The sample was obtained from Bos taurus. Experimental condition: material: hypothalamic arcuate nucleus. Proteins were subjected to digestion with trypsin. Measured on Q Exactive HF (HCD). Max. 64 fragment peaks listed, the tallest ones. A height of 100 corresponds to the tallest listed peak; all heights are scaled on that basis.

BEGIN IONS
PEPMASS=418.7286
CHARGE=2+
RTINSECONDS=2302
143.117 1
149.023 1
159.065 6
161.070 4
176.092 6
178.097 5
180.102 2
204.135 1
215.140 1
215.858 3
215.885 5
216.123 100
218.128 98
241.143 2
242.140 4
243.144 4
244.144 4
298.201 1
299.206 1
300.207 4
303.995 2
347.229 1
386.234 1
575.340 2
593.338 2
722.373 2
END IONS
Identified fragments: 575.340 = y5 | 347.229 = y3
Call: NFVELSK
Probability correct: 90%
Modifications: none
Theoretical neutral mass: 835.4440 Da
Matched intensity: 1%
Bond coverage: 2 of 6
Taxon: Bos taurus